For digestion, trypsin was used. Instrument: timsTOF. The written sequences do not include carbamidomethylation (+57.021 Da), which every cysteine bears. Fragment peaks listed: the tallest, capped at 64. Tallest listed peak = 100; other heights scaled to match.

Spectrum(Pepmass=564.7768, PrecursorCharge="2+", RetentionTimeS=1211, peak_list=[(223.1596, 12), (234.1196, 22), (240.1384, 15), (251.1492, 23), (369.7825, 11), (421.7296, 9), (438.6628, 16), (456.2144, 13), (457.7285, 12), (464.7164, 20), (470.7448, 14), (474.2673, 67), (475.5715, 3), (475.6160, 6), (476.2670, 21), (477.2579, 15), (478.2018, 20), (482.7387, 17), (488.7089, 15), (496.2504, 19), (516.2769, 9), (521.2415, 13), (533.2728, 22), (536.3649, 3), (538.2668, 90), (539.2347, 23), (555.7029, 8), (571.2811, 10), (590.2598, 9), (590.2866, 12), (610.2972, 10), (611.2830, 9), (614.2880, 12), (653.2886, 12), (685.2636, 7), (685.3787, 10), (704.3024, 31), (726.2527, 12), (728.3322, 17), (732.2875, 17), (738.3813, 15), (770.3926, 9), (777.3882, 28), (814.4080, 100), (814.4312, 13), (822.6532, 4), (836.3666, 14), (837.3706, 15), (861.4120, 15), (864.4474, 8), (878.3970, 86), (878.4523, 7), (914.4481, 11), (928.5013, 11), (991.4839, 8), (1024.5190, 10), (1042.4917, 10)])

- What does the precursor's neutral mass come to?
  It comes to 1127.539 Da, via (m/z − 1.00728) × 2.

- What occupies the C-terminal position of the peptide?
  K (lysine).

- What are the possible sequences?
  {"HLPQDPM(ox)FK": "98%"}

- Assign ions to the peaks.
  538.2668 is y4, 653.2886 is y5, 878.3970 is y7, 991.4839 is y8, 496.2504 is y8++, 251.1492 is b2, 476.2670 is b4, 474.2673 is y4-CH4SO, 521.2415 is y4-NH3, 814.4080 is y7-CH4SO, 223.1596 is a2